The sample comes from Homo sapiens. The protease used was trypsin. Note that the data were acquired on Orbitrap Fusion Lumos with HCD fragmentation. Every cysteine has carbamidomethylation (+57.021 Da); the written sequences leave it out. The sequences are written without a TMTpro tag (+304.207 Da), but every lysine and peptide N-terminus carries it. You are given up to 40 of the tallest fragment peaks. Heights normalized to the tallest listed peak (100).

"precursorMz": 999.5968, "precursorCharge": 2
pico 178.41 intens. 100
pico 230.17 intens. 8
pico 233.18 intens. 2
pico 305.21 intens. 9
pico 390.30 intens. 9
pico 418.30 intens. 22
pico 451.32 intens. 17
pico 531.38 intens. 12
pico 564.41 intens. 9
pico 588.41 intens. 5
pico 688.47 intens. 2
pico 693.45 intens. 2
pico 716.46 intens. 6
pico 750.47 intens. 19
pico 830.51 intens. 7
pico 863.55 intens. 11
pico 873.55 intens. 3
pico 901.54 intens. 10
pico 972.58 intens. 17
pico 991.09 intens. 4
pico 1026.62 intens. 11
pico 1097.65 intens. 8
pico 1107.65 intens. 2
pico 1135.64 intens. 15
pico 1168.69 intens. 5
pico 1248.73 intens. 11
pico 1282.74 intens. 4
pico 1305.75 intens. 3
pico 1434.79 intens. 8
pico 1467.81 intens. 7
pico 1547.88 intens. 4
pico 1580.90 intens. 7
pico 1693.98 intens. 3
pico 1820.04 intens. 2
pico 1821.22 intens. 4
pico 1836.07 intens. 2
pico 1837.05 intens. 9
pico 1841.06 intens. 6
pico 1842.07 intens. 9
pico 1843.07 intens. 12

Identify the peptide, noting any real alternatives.
1) ILGQNAAYLGELK (prob. 99%)

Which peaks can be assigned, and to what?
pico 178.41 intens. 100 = n/a
pico 230.17 intens. 8 = n/a
pico 233.18 intens. 2 = n/a
pico 305.21 intens. 9 = tag ion
pico 390.30 intens. 9 = a1
pico 418.30 intens. 22 = b1
pico 451.32 intens. 17 = y1
pico 531.38 intens. 12 = b2
pico 564.41 intens. 9 = y2
pico 588.41 intens. 5 = b3
pico 688.47 intens. 2 = a4
pico 693.45 intens. 2 = y3
pico 716.46 intens. 6 = b4
pico 750.47 intens. 19 = y4
pico 830.51 intens. 7 = b5
pico 863.55 intens. 11 = y5
pico 873.55 intens. 3 = a6
pico 901.54 intens. 10 = b6
pico 972.58 intens. 17 = b7
pico 991.09 intens. 4 = precursor-NH3^2+
pico 1026.62 intens. 11 = y6
pico 1097.65 intens. 8 = y7
pico 1107.65 intens. 2 = a8
pico 1135.64 intens. 15 = b8
pico 1168.69 intens. 5 = y8
pico 1248.73 intens. 11 = b9
pico 1282.74 intens. 4 = y9
pico 1305.75 intens. 3 = b10
pico 1434.79 intens. 8 = b11
pico 1467.81 intens. 7 = y11
pico 1547.88 intens. 4 = b12
pico 1580.90 intens. 7 = y12
pico 1693.98 intens. 3 = n/a
pico 1820.04 intens. 2 = n/a
pico 1821.22 intens. 4 = n/a
pico 1836.07 intens. 2 = n/a
pico 1837.05 intens. 9 = n/a
pico 1841.06 intens. 6 = n/a
pico 1842.07 intens. 9 = n/a
pico 1843.07 intens. 12 = n/a

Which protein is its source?
Replication protein A 70 kDa DNA-binding subunit (RPA1, P27694), residues 539 to 551.

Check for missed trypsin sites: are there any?
None.

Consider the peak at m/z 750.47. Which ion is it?
Peak m/z 750.47 -> y4: the last 4 residues (GELK), charge 1+.